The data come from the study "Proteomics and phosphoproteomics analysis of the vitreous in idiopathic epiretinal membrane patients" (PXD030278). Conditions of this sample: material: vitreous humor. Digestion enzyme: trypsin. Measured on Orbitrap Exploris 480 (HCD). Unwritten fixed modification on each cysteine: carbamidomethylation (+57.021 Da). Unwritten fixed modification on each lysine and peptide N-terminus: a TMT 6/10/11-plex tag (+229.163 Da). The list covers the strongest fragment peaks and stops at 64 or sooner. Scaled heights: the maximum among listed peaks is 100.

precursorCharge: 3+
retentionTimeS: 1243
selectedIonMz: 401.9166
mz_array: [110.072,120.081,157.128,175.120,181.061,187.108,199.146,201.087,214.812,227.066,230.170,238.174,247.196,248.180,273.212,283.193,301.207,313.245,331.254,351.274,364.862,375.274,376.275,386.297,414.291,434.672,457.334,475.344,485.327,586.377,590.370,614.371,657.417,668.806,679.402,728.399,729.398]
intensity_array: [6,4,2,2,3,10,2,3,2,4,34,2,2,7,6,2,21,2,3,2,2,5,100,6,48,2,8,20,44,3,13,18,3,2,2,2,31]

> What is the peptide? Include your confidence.
ALAEDVK, probability 0.99

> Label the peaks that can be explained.
201.087 AE internal; 230.170 tag ion; 238.174 y2++; 273.212 a1; 301.207 b1; 376.275 y1; 386.297 a2; 414.291 b2; 457.334 a3; 475.344 y2; 485.327 b3; 586.377 a4; 590.370 y3; 614.371 b4; 729.398 b5